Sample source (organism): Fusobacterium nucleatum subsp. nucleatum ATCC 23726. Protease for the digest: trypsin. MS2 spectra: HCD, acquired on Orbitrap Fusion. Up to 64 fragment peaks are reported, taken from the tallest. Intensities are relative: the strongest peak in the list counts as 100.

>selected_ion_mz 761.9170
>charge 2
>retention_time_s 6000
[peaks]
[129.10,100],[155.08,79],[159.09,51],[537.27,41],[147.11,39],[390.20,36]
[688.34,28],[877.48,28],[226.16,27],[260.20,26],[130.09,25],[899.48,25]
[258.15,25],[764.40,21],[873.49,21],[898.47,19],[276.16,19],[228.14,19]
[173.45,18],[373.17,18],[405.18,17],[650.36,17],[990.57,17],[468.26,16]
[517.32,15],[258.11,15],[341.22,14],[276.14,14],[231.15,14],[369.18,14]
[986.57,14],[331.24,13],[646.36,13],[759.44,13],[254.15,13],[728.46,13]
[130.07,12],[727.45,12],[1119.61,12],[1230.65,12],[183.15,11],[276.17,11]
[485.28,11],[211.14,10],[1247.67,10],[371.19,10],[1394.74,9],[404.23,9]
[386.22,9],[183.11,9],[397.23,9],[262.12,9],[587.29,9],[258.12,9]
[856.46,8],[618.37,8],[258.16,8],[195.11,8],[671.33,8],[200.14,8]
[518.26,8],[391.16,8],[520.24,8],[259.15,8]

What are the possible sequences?
KFQEILNIFNEK (prob. 99%)

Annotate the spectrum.
y1-H2O (129.10) | y1-NH3 (130.09) | y1 (147.11) | y2-H2O (258.15) | b2-H2O (258.16) | b2-NH3 (259.15) | y2 (276.16) | b2 (276.17) | int(ILN) (341.22) | int(QEI) (371.19) | y3-NH3 (373.17) | b3-H2O (386.22) | y3 (390.20) | int(FNE) (391.16) | b3 (404.23) | int(FQE) (405.18) | int(FQEI) (518.26) | y4-NH3 (520.24) | y4 (537.27) | a5 (618.37) | b5 (646.36) | y5 (650.36) | b6 (759.44) | y6 (764.40) | b7-NH3 (856.46) | b7 (873.49) | y7 (877.48) | b8 (986.57) | y8 (990.57) | y9 (1119.61) | b10-NH3 (1230.65) | y11 (1394.74)